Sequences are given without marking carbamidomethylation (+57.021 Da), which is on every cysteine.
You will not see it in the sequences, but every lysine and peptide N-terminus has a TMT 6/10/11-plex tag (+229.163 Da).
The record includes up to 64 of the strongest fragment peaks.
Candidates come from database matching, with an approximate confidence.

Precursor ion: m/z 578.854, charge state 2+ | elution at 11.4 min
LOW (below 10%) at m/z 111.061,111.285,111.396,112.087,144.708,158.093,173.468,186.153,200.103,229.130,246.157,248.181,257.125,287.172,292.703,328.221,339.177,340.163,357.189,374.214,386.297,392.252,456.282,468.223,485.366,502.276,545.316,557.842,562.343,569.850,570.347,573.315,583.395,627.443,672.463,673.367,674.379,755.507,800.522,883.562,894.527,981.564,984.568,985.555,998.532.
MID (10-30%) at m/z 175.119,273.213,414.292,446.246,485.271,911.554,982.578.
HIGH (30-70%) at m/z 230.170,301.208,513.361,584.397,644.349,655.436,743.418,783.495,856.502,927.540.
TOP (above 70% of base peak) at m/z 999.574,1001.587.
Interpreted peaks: imm R-17 112.087; y1-17 158.093; y1 175.119; int. AQ 200.103; y2-17 229.130; whole tag 230.170; y2 246.157; int. QQ 257.125; a1 273.213; b1 301.208; y3-17 357.189; y3 374.214; a2 386.297; b2 414.292; a3 485.366; y4 502.276; b3 513.361; precursor-18(2+) 569.850; precursor-17(2+) 570.347; y5 573.315; b4 584.397; a5 627.443; y6 644.349; b5 655.436; y7 743.418; b6 783.495; y8 856.502; a7 883.562; b7-17 894.527; b7 911.554
Peptide call: ALVAAQQAR - 0.99
Modified residues: only the fixed ones
Formula: C47[13C]4H90N15[15N]O14
Theoretical neutral mass: 1155.6927 Da
Bonds covered: 8 of 8
Order not shown by the fragments: none

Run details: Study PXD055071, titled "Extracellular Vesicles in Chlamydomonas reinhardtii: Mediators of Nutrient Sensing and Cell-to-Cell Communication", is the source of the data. Sample from Chlamydomonas reinhardtii. Recorded for this sample: material: extracellular vesicles from culture medium. The digesting enzyme was trypsin. Instrument = Orbitrap Fusion; fragmentation = HCD.